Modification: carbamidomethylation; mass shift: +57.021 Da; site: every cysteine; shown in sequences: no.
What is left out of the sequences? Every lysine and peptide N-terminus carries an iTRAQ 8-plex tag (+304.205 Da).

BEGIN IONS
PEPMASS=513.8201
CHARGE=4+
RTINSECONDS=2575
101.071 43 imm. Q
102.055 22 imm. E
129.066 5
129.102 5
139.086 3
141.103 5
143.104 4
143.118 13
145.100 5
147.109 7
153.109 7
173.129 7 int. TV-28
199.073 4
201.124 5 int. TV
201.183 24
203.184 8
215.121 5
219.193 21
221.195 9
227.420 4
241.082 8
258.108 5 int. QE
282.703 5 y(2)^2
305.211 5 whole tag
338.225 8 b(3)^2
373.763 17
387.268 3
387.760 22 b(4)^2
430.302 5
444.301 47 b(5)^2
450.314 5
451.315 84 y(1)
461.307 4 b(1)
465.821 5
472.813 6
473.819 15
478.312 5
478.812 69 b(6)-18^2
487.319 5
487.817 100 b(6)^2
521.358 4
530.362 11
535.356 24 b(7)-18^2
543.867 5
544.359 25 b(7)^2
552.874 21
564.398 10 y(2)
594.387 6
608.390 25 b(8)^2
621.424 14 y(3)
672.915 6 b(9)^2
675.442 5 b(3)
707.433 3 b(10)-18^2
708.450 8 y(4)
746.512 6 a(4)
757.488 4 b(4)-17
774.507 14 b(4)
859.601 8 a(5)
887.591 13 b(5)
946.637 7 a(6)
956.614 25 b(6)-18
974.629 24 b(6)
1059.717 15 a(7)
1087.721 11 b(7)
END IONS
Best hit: RLTVLSLQESGLK [0.99]
Mods: only the fixed ones
Elemental formula: C77[13C]14H162N24[15N]2O26
Monoisotopic mass: 2051.2564 Da
Error: -2.5 ppm
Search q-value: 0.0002
Observed mass: 2051.251 Da
Order not fixed by the main ion series: L2-T3

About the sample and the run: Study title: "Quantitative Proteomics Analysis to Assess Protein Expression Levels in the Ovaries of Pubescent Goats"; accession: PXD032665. The sample was obtained from Capra hircus. The sample: strain: Anhui white goat; material: ovary; itraq mix: prepubertal and pubertal ovaries. The proteins were cleaved with trypsin. The data come from Q Exactive HF.